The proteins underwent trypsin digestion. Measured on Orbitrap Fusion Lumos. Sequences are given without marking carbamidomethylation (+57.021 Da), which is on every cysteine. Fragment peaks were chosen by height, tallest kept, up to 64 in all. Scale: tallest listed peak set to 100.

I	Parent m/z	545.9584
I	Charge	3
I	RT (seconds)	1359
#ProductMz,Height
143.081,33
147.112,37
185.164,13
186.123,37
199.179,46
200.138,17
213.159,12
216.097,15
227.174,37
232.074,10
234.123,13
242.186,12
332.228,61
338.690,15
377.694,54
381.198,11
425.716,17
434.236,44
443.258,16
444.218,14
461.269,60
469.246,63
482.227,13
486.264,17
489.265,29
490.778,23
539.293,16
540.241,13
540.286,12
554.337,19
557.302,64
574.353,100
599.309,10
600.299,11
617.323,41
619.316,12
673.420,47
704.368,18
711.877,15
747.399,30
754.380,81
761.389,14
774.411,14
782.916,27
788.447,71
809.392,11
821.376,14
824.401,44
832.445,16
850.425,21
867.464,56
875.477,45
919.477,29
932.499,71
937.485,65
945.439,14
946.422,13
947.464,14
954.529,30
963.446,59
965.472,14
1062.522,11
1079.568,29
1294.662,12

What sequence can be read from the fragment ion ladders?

The precursor is at m/z 545.9584, its charge is 3+, and its neutral mass is 1634.853 Da.

y series | from C-terminus | start H2O + H+ (19.018):
y1 147.112: +128.094 = K
y3 332.228: +185.116 = a gap that fits G + K (order open)
y4 461.269: +129.041 = E
y5 574.353: +113.084 = L/I
y6 673.420: +99.067 = V
y7 788.447: +115.027 = D
y8 875.477: +87.030 = S
y9 932.499: +57.022 = G
y10 1079.568: +147.069 = F
y12 1294.662: +215.094 = a gap that fits N + T, or Q + S (order open)
MH+ exceeds the last y ion by 341.20, corresponding to a stretch that the mass alone does not identify

b ladder from the N-terminus, baseline proton = 1.007:
b2 143.081: +142.074 = a mass that would fit A + A
b(n) 557.302: +414.221 = a stretch that the mass alone does not identify
b(n) 704.368: +147.066 = F
b(n) 761.389: +57.021 = G
b(n) 963.446: +202.057 = a gap that fits D + S (order open)
b(n) 1062.522: +99.076 = V

Joining the ladders at b 143.081 and y 1294.662: 199.12 = a gap that fits A + K (order open)

So far the sequence reads [gap 142.074][gap 199.12][gap 215.094]FGSDVLE[gap 185.116]K, with masses in place of the unread parts. Leu and Ile weigh the same, so both are written L.

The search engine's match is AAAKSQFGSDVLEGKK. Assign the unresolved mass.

AA accounts for the 142.074 gap (calc. 142.074).
AK accounts for the 199.12 gap (calc. 199.132).
SQ accounts for the 215.094 gap (calc. 215.091).
GK accounts for the 185.116 gap (calc. 185.116).
Its calculated mass is 1634.863 Da, and the precursor gives 1634.853.

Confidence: confident
Fragment assignments: y(5) at 574.353, y(7) at 788.447, y(9) at 932.499, b(6) at 557.302, y(3) at 332.228, y(4) at 461.269, b(10) at 963.446, y(6) at 673.420, y(8) at 875.477, y(1) at 147.112, a(3) at 186.123, b(2) at 143.081, y(14)^2 at 747.399, y(10) at 1079.568, y(15)^2 at 782.916, b(7) at 704.368, int. AK at 200.138, y(4)-H2O at 443.258, b(6)-H2O at 539.293, int. SQ at 216.097, y(13)^2 at 711.877, b(8) at 761.389, b(10)-H2O at 945.439, b(10)^2 at 482.227, int. VL-CO at 185.164, b(10)-NH3 at 946.422, y(12) at 1294.662, int. VL at 213.159, y(10)^2 at 540.286, b(8)^2 at 381.198, b(11) at 1062.522